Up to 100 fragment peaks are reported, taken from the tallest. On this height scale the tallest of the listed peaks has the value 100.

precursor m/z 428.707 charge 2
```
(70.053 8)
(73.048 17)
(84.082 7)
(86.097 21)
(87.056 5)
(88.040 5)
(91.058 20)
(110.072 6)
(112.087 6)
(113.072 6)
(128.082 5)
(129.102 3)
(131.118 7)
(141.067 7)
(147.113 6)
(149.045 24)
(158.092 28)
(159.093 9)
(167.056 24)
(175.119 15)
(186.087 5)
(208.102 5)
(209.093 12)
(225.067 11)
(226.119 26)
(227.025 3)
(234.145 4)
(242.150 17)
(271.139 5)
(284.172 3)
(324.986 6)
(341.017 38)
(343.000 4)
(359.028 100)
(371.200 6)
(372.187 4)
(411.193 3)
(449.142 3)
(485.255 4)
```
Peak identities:
m/z 84.08: imm. K-17
m/z 87.06: a1
m/z 110.07: imm. H
m/z 129.10: y1-18
m/z 147.11: y1
m/z 158.09: a2
m/z 159.09: imm. W
m/z 186.09: b2
m/z 234.15: y2
m/z 371.20: y3
Sequence: NAWNHSK 95%
Theoretical neutral mass: 855.3987 Da; Precursor neutral mass: 855.399 Da; Stretches of unproven order: N1-A2, W3-N4

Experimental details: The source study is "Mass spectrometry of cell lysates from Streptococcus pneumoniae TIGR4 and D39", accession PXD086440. Species listed for the study: Streptococcus pneumoniae TIGR4 and Streptococcus pneumoniae D39. Filtered lysates separated on Superdex 75 SEC; fractions 4-5 concentrated (10 kDa cutoff), run on 12% SDS-PAGE, Coomassie-stained bands excised and trypsin-digested; LC-MS/MS on Q Exactive HF. Digestion: trypsin. Recorded on Q Exactive HF.